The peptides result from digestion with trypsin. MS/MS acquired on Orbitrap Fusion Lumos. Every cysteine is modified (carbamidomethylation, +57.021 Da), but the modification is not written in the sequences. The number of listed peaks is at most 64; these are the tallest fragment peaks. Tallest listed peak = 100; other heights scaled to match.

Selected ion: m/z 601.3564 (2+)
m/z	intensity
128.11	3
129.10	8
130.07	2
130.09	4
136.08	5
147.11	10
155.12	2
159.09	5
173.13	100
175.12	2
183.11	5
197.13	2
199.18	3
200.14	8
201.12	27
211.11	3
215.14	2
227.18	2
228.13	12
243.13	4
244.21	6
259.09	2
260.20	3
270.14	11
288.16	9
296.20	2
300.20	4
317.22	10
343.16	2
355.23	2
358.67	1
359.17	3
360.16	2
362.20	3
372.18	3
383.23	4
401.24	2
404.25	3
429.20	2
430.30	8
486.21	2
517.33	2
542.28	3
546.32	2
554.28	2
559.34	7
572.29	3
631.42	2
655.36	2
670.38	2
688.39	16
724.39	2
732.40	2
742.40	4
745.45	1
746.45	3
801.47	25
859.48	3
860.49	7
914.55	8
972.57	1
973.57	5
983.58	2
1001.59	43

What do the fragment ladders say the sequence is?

Precursor record: m/z 601.3564 | charge 2+ | neutral mass 1200.698 Da.

y-ion series, C-terminus onward, starting at 19.018 (water plus a proton):
y1 147.11: +128.09 = K
y2 260.20: +113.09 = L/I
y3 317.22: +57.02 = G
y4 430.30: +113.08 = L/I
y5 559.34: +129.04 = E
y6 688.39: +129.05 = E
y7 801.47: +113.08 = L/I
y8 914.55: +113.08 = L/I
y9 1001.59: +87.04 = S
Step from the last y ion to MH+: 200.12 = a gap (could be L/I + S, or T + V, in either order)

For the b series, read from the N-terminus and start from a proton (1.007):
b2 201.12: +200.11 = a gap (could be L/I + S, or T + V, in either order)
b3 288.16: +87.04 = S
b4 401.24: +113.08 = L/I

Combined: <200.11>SLLEELGLK. These steps give only the mass of each gap. Each L may be isoleucine.

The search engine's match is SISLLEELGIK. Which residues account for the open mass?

SI weighs 200.116, for the gap of 200.11.
Total: 1200.697 Da calculated, 1200.698 Da from the precursor.

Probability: 99%
Explained peaks: 129.10 [y1-H2O], 130.09 [y1-NH3], 147.11 [y1], 173.13 [a2], 183.11 [b2-H2O], 199.18 [int(LL-CO)], 201.12 [b2], 215.14 [int(LE-CO)], 227.18 [int(LL)], 243.13 [int(LE)], 259.09 [int(EE)], 260.20 [y2], 270.14 [b3-H2O], 288.16 [b3], 317.22 [y3], 372.18 [int(LEE)], 383.23 [b4-H2O], 401.24 [b4], 429.20 [int(EELG)], 430.30 [y4], 559.34 [y5], 670.38 [y6-H2O], 688.39 [y6], 801.47 [y7], 914.55 [y8], 983.58 [y9-H2O], 1001.59 [y9]